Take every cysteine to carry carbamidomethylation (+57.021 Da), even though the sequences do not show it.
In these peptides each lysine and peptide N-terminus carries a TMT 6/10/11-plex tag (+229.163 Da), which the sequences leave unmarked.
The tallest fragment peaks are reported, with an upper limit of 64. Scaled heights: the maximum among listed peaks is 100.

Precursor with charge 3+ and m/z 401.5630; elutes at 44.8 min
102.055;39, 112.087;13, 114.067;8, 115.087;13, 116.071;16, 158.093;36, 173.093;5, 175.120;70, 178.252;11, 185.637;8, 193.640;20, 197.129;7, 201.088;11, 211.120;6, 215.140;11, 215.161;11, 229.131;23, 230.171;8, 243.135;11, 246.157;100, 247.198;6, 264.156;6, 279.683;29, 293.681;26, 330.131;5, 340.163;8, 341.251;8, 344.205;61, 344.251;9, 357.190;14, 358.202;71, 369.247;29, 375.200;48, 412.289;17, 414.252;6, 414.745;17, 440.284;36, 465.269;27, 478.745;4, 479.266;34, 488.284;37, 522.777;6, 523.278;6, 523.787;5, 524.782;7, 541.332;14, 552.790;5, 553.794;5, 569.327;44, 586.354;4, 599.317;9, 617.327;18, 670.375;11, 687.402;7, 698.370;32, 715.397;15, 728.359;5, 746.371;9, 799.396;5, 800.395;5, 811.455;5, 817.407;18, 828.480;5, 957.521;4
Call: RAEELEAR, high, 99%
Modifications: only the fixed ones
Theoretical neutral mass: 1201.6618 Da
Mass error: +4.5 ppm
Explained intensity: 70%
Bond coverage: 7 of 7
Order not shown by the fragments: none
Peak annotations: 246.157 is y2 | 358.202 is b4++ | 175.120 is y1 | 375.200 is y3 | 569.327 is b3-NH3 | 102.055 is immonium E | 488.284 is y4 | 158.093 is y1-NH3 | 440.284 is b2-NH3 | 479.266 is b6++ | 698.370 is b4-NH3 | 293.681 is b3++ | 229.131 is y2-NH3 | 193.640 is b1++ | 817.407 is y7 | 617.327 is y5 | 414.745 is b5++ | 715.397 is b4 | 357.190 is y3-H2O | 112.087 is immonium R-NH3 | 215.140 is int EL-CO | 243.135 is int EL | 201.088 is int AE | 746.371 is y6 | 599.317 is y5-H2O | 230.171 is intact tag | 687.402 is a4 | 811.455 is b5-NH3 | 828.480 is b5 | 728.359 is y6-H2O | 173.093 is int AE-CO | 799.396 is y7-H2O | 330.131 is int AEE | 586.354 is b3 | 957.521 is b6

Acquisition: Sample from Desulfitobacterium hafniense DCB-2. Proteolytic enzyme: trypsin. Mass spectrometer: Orbitrap Fusion Lumos. Fragmentation method: HCD.